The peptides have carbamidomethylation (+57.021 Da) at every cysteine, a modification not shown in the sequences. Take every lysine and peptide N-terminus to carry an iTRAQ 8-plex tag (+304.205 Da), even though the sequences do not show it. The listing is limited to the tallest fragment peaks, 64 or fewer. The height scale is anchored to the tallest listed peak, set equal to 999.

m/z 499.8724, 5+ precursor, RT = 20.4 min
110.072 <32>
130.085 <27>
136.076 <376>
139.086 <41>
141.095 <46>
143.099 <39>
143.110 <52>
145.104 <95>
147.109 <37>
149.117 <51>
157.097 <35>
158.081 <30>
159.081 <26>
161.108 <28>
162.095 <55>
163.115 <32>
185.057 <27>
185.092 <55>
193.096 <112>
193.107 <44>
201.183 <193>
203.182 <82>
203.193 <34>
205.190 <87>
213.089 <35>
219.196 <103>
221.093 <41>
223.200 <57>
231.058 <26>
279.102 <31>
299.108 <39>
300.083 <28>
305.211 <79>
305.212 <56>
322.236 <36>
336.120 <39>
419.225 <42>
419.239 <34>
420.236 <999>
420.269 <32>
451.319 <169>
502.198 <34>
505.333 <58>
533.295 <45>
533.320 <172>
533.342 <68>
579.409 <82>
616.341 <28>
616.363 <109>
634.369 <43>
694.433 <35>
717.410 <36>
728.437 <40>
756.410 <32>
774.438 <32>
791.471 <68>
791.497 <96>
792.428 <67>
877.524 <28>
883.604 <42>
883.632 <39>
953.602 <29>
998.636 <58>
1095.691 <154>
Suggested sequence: DLTTGYDDSQPDKK
P(correct): 99%
Modifications: only the fixed ones; Chemical formula: C87[13C]21H175N26[15N]3O37; Explained intensity: 50%; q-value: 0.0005; Organism: Felis catus; Measured neutral mass: 2494.326 Da
Explained peaks:
110.072 <32> "?"
130.085 <27> "?"
136.076 <376> "imm(Y)"
139.086 <41> "?"
141.095 <46> "?"
143.099 <39> "?"
143.110 <52> "?"
145.104 <95> "?"
147.109 <37> "?"
149.117 <51> "?"
157.097 <35> "?"
158.081 <30> "?"
159.081 <26> "?"
161.108 <28> "?"
162.095 <55> "?"
163.115 <32> "?"
185.057 <27> "?"
185.092 <55> "?"
193.096 <112> "?"
193.107 <44> "?"
201.183 <193> "?"
203.182 <82> "?"
203.193 <34> "?"
205.190 <87> "?"
213.089 <35> "?"
219.196 <103> "?"
221.093 <41> "?"
223.200 <57> "?"
231.058 <26> "internal DD"
279.102 <31> "?"
299.108 <39> "?"
300.083 <28> "?"
305.211 <79> "whole tag"
305.212 <56> "?"
322.236 <36> "?"
336.120 <39> "?"
419.225 <42> "?"
419.239 <34> "?"
420.236 <999> "b1"
420.269 <32> "?"
451.319 <169> "y1"
502.198 <34> "?"
505.333 <58> "a2"
533.295 <45> "?"
533.320 <172> "b2"
533.342 <68> "?"
579.409 <82> "?"
616.341 <28> "?"
616.363 <109> "b3-H2O"
634.369 <43> "b3"
694.433 <35> "?"
717.410 <36> "b4-H2O"
728.437 <40> "?"
756.410 <32> "?"
774.438 <32> "b5-H2O"
791.471 <68> "?"
791.497 <96> "?"
792.428 <67> "b5"
877.524 <28> "?"
883.604 <42> "y2"
883.632 <39> "?"
953.602 <29> "?"
998.636 <58> "y3"
1095.691 <154> "y4"

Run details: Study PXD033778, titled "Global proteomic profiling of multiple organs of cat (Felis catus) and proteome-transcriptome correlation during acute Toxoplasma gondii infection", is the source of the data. Sample from Felis catus. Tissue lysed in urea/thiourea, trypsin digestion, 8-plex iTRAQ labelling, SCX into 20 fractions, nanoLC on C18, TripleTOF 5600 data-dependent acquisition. Sample details: time: 7 days post-infection. The digesting enzyme was trypsin. Which instrument? TripleTOF 5600.